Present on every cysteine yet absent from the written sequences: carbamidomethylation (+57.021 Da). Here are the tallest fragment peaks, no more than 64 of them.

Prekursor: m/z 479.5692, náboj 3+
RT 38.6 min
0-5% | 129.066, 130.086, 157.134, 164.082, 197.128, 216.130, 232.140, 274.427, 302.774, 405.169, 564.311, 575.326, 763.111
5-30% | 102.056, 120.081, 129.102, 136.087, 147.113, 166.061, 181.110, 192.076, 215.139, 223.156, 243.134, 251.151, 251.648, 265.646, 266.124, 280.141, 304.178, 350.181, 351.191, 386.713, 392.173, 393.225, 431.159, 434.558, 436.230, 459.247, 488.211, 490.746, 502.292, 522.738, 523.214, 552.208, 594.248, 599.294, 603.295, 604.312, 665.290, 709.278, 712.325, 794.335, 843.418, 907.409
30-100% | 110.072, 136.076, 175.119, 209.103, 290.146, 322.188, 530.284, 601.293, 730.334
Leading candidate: AHALHIELM[Oxidation]DDR
P(correct): 99%
Formula: C60H97N19O20S; Calculated monoisotopic mass: 1435.6878 Da; Backbone bonds with an ion: 10 of 11; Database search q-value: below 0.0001; Protein's organism: Drosophila melanogaster; Precursor neutral mass: 1435.686 Da
Marked peaks:
m/z 102.056: imm(E)
m/z 110.072: imm(H)
m/z 175.119: y1+
m/z 181.110: a2+
m/z 209.103: b2+
m/z 215.139: internal IE-CO
m/z 223.156: internal LH-CO
m/z 243.134: internal IE
m/z 251.151: internal LH
m/z 265.646: b5++
m/z 280.141: b3+
m/z 290.146: y2+
m/z 322.188: b6++
m/z 386.713: b7++
m/z 393.225: b4+
m/z 405.169: y3+
m/z 459.247: internal HALH
m/z 488.211: y4-CH4SO+
m/z 490.746: y8-CH4SO++
m/z 502.292: a5+
m/z 522.738: y8++
m/z 530.284: b5+
m/z 552.208: y4+
m/z 601.293: y5-CH4SO+
m/z 665.290: y5+
m/z 730.334: y6-CH4SO+
m/z 794.335: y6+
m/z 843.418: y7-CH4SO+

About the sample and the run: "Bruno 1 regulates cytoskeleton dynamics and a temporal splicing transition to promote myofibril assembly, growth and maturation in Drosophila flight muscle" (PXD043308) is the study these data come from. Source organism: Drosophila melanogaster. Recorded for this sample: material: flight muscle. Enzyme used for proteolysis: trypsin. The fragmentation method was HCD, and the measurements were made on Q Exactive HF.